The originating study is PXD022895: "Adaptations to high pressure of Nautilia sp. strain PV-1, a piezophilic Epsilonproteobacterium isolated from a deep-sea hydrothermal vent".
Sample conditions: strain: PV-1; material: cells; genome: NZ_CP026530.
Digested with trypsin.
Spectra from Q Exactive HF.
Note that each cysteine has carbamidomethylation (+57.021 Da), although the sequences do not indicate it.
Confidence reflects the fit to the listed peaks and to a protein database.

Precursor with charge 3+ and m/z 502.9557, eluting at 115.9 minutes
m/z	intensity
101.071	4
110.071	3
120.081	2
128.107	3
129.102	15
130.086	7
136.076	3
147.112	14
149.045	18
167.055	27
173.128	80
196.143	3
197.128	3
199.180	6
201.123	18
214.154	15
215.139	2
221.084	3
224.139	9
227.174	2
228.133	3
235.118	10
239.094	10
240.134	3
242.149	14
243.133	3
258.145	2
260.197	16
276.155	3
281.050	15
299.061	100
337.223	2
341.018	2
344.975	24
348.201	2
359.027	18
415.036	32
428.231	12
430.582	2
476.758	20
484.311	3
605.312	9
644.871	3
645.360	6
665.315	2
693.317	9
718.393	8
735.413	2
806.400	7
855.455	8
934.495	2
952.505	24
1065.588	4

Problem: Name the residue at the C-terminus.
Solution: K, lysine.

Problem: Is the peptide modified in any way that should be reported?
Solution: The answer is no.

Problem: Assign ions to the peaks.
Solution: [(147.112, "y_1"), (260.197, "y_2"), (605.312, "y_5"), (718.393, "y_6"), (855.455, "y_7"), (428.231, "y_7^2"), (952.505, "y_8"), (476.758, "y_8^2"), (1065.588, "y_9"), (201.123, "b_2"), (129.102, "y_1-H2O"), (130.086, "y_1-NH3"), (934.495, "y_8-H2O"), (644.871, "y_11-H2O^2"), (645.360, "y_11-NH3^2"), (173.128, "a_2"), (348.201, "IPH internal"), (693.317, "PHITDE internal"), (101.071, "imm Q"), (110.071, "imm H")]

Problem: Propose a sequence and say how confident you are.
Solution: TVQIIPHITDEIK (prob. 0.99)

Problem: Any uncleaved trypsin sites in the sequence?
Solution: None.